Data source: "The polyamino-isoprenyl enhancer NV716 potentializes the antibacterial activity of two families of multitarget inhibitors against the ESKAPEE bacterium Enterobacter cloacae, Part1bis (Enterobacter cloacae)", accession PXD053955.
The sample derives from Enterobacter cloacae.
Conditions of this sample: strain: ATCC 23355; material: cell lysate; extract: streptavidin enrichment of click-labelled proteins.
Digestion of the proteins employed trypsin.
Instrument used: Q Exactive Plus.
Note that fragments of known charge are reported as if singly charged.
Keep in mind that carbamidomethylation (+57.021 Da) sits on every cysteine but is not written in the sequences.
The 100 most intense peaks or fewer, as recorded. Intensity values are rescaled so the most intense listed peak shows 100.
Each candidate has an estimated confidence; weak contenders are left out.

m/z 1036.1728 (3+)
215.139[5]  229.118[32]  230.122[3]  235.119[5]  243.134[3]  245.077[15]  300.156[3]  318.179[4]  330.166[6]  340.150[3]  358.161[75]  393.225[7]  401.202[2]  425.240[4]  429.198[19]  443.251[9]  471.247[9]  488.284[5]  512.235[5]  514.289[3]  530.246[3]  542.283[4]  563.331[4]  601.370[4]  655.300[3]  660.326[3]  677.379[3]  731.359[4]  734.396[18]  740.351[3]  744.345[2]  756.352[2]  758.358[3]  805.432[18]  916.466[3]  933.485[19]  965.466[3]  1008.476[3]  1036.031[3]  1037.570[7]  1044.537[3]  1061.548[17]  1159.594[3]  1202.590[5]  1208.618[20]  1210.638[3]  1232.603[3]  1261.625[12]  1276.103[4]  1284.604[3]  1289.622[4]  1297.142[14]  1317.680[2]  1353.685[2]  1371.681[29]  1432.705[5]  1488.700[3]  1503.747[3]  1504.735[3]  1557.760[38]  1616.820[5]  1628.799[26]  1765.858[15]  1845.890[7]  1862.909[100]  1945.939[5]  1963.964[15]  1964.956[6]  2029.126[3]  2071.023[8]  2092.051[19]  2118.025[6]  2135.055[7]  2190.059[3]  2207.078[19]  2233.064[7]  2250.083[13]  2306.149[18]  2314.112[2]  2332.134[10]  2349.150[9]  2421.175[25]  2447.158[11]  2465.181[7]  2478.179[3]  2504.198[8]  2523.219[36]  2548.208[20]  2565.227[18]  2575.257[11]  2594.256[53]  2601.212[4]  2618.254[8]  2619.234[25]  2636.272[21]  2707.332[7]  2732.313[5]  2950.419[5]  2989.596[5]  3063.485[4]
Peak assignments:
y3 +FAR 393.225
y5 +GI 563.331
y6 +N 677.379
y7 +G 734.396
y8 +A 805.432
y9 +Q 933.485
y10 +Q 1061.548
y11 +F 1208.618
y12 +Y 1371.681
y13 +W 1557.760
y14 +A 1628.799
y15 +H 1765.858
y16 +P 1862.909
y17 +T 1963.964
y18 +K[Carbamyl] 2135.055
y19 +D 2250.083
y20 +V 2349.150
y21++ +D 1232.603
y22 +T 2565.227
y23 +A 2636.272
b2 +ID 229.118
b3 +E 358.161
b4 +I 471.247
b5 +A 542.283
b7 +TD 758.358
b23 2601.212
y9-NH3 916.466
y16-NH3 1845.890
y17-H2O 1945.939
y18-NH3 2118.025
y19-NH3 2233.064
y20-NH3 2332.134
y21-NH3 2447.158
y22-NH3 2548.208
y23-H2O 2618.254
y23-NH3 2619.234
y24-NH3 2732.313
y26-NH3++ 1488.700
b3-H2O 340.150
b7-H2O 740.351
a3 330.166
a4 443.251
a5 514.289
internal EI-CO 215.139
internal PH 235.119
internal EI 243.134
internal DE 245.077
internal GIF 318.179
internal IATD 401.202
internal DEIA 429.198
internal PHAWY 655.300
b2 iso1 230.122
y17 iso1 1964.956
Suggested sequence: IDEIATDVDK[Carbamyl]TPHAWYFQQAGNGIFAR
P(correct): 90%
PTMs: carbamylation on K10
Calculated monoisotopic mass: 3105.4944 Da
Cleavages seen: 23 of 26
Source protein: Aspartate carbamoyltransferase (pyrB, A0A156XLZ2)
Protein positions: 270-296
Protein's organism: Enterobacter cloacae
Precursor neutral mass: 3105.497 Da
Order taken from the database: I1-D2, F25-R27